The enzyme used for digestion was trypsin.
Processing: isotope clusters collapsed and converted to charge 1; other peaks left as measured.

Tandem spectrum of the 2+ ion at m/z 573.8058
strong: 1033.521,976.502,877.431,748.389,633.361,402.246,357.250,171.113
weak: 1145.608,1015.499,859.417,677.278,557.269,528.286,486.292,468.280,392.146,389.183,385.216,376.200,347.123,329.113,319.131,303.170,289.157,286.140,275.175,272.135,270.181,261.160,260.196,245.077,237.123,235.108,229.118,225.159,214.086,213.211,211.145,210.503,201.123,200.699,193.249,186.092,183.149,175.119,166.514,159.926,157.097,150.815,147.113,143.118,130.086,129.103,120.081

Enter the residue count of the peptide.
Peptide length = 10 residues.

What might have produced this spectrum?
LGVEDFEPLK
Est. probability: 0.99

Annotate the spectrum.
147.11 -> y1; 260.20 -> y2; 357.25 -> y3; 486.29 -> y4; 633.36 -> y5; 748.39 -> y6; 877.43 -> y7; 976.50 -> y8; 1033.52 -> y9; 171.11 -> b2; 270.18 -> b3; 129.10 -> y1-18; 130.09 -> y1-17; 468.28 -> y4-18; 859.42 -> y7-18; 143.12 -> a2; 157.10 -> GV internal; 183.15 -> PL-28 internal; 201.12 -> VE-28 internal; 211.15 -> PL internal; 229.12 -> VE internal; 245.08 -> ED internal; 286.14 -> GVE internal; 392.15 -> EDF internal; 120.08 -> imm F